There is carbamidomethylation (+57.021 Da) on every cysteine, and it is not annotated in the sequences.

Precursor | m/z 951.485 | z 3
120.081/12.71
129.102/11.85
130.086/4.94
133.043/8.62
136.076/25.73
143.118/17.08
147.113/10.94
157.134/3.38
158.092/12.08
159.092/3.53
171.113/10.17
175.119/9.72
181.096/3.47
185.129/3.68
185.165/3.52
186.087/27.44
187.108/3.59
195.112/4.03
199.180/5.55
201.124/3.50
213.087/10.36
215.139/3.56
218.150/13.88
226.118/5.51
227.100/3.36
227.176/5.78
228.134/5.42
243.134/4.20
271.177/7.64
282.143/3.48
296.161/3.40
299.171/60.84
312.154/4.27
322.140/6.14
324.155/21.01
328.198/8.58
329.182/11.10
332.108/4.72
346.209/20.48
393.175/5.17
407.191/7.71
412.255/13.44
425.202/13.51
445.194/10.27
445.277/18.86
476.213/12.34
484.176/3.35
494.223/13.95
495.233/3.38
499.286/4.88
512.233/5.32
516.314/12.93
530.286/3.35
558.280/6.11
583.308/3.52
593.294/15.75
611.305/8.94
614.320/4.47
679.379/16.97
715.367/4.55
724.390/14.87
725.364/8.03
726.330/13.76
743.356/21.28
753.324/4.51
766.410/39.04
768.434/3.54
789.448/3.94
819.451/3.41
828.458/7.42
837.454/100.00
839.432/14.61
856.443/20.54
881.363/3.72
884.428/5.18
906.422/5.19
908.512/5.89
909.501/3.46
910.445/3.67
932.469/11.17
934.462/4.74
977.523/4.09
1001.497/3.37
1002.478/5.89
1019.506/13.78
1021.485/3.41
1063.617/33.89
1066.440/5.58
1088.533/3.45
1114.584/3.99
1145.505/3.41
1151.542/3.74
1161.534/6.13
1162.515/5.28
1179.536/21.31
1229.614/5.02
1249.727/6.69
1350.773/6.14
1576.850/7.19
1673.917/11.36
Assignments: 837.454 -> y8 | 299.171 -> b3 | 766.410 -> y7 | 1063.617 -> y10 | 186.087 -> b2 | 136.076 -> immonium Y | 1179.536 -> b10 | 743.356 -> b7 | 324.155 -> internal PPE | 856.443 -> b8 | 346.209 -> y3 | 445.277 -> y4 | 143.118 -> internal AV-CO | 679.379 -> y6 | 218.150 -> y2 | 1019.506 -> b9 | 726.330 -> b7-NH3 | 425.202 -> internal PPET | 412.255 -> b4 | 516.314 -> y5 | 158.092 -> a2 | 129.102 -> y1-H2O | 1673.917 -> y16 | 329.182 -> y3-NH3 | 147.113 -> y1 | 445.194 -> internal LSDE | 171.113 -> internal AV | 611.305 -> internal PPETSV | 133.043 -> immonium C(cam) | 328.198 -> y3-H2O | 271.177 -> a3 | 828.458 -> y16-H2O²⁺ | 1576.850 -> y15 | 1249.727 -> y12 | 322.140 -> internal ASY | 1350.773 -> y13 | 1161.534 -> b10-H2O | 1002.478 -> b9-NH3 | 227.176 -> internal IL | 199.180 -> internal IL-CO | 228.134 -> internal VQ | 512.233 -> internal PPETS | 1162.515 -> b10-NH3 | 393.175 -> internal ASYA | 130.086 -> y1-NH3 | 499.286 -> b5 | 332.108 -> internal SDE | 715.367 -> a7 | 614.320 -> b6 | 243.134 -> internal EI | 195.112 -> internal PP | 1151.542 -> a10 | 185.129 -> internal AI | 187.108 -> internal SV | 215.139 -> internal EI-CO | 201.124 -> y2-NH3 | 282.143 -> b3-NH3 | 157.134 -> internal AI-CO | 1001.497 -> b9-H2O
Assignment: NAILSDEIYCPPETSVLLASYAVQAK
Confidence: 99%
Runners-up: nothing close
PTMs: only the fixed ones
Molecular formula: C127H202N30O42S
Intensity explained: 75%
Backbone bonds with an ion: 21 of 25
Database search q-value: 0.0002

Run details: Digestion of the proteins employed trypsin. The measurements were made on Q Exactive HF.